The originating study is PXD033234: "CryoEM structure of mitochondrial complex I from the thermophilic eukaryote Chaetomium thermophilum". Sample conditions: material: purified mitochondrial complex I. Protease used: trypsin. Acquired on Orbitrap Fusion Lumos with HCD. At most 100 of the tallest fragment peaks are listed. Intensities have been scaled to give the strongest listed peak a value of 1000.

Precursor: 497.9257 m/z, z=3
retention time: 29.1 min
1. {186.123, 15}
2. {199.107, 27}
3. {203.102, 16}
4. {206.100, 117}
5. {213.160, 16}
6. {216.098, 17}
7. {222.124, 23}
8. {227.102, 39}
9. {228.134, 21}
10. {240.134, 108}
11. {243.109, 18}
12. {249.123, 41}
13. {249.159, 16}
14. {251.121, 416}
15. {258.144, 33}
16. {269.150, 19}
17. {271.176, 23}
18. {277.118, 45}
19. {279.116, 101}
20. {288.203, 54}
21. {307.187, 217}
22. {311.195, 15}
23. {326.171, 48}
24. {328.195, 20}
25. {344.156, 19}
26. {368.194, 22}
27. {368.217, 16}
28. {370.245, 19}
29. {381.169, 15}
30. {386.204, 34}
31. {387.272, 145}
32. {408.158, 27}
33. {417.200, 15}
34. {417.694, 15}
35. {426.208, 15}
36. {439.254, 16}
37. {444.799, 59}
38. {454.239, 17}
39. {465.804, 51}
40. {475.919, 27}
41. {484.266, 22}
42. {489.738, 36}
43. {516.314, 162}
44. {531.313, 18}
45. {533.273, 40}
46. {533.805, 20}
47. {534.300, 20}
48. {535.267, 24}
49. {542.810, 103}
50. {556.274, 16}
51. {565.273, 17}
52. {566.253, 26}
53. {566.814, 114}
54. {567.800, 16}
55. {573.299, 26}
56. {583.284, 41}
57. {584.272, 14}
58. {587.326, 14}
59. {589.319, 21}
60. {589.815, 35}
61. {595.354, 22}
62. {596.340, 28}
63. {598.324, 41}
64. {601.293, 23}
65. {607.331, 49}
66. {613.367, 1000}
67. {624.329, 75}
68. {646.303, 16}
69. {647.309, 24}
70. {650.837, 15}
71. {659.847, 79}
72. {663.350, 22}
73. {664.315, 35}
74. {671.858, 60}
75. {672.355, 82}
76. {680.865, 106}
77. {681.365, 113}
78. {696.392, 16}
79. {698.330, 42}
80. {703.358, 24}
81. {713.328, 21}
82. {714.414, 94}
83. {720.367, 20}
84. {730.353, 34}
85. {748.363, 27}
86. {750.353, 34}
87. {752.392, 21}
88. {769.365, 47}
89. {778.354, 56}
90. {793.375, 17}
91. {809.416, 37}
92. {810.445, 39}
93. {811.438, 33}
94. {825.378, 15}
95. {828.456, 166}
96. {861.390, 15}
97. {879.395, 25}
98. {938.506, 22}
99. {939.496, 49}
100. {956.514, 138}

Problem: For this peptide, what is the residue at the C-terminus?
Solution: Arginine, written R.

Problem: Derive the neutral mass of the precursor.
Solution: That works out to 1490.755 Da: (m/z − 1.00728) × 3.

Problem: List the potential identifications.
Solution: MFEKQNTPEVIR
Reliability: very strong

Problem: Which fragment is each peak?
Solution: 613.37 [y5]; 251.12 [a2]; 307.19 [y5^2]; 828.46 [y7]; 516.31 [y4]; 387.27 [y3]; 956.51 [y8]; 681.37 [y11^2 13C]; 240.13 [internal EK-H2O]; 680.87 [y11^2]; 542.81 [y9^2]; 279.12 [b2]; 714.41 [y6]; 672.36 [y11-NH3^2]; 671.86 [y11-H2O^2]; 778.35 [b6]; 288.20 [y2]; 939.50 [y8-NH3]; 607.33 [y10^2]; 326.17 [internal PEV]; 277.12 [internal FE]; 598.32 [y10-H2O^2]; 249.12 [internal FE-CO]; 533.27 [internal FEKQ]; 810.45 [y7-H2O]; 227.10 [internal PE]; 664.32 [b5]; 386.20 [internal EKQ]; 258.14 [internal EK]; 811.44 [y7-NH3]; 596.34 [y5-NH3]; 408.16 [b3]; 199.11 [internal TP]; 879.40 [b7]; 271.18 [y2-NH3]; 368.19 [internal EKQ-H2O]; 938.51 [y8-H2O]; 595.35 [y5-H2O]; 534.30 [y9-NH3^2]; 533.81 [y9-H2O^2]; 370.25 [y3-NH3]; 344.16 [internal QNT]; 243.11 [internal QN]; 216.10 [internal NT]; 439.25 [internal PEVI]; 646.30 [b5-H2O]; 213.16 [internal VI]; 861.39 [b7-H2O]; 381.17 [b6-NH3^2]

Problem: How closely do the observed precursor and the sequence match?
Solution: Expected m/z 497.9257; deviation +0.1 ppm.